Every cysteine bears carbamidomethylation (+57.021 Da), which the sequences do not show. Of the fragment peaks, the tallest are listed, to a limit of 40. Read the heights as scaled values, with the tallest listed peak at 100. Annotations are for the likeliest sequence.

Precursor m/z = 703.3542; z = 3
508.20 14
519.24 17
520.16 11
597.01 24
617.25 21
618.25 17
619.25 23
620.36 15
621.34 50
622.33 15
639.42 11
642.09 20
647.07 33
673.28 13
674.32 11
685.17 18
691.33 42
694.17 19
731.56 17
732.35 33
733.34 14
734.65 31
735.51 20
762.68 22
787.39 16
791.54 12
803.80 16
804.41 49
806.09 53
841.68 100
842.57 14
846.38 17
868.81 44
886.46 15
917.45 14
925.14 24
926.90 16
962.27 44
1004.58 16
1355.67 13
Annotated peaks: [(508.20, "y9^2 or y4-H2O"), (519.24, "b9^2"), (597.01, "b11^2"), (617.25, "y17^3"), (925.14, "y17^2")]
First choice: MQKQHNVVAGVDM[+15.9949]GATHIR 90%
Mods: oxidation on M13
Molecular formula: C87H146N30O27S2
Theoretical neutral mass: 2107.0415 Da
Cleavages seen: 3 of 18
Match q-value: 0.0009
Taxon: Escherichia coli

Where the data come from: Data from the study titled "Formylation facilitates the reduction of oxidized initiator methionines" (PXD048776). Species of origin: Escherichia coli. Sample details: method: C18 nanoLC, Orbitrap Fusion Lumos, positive mode, DDA CID. The digesting enzyme was trypsin. Which fragmentation method? CID. Expect fragment mass errors of up to 0.5 m/z.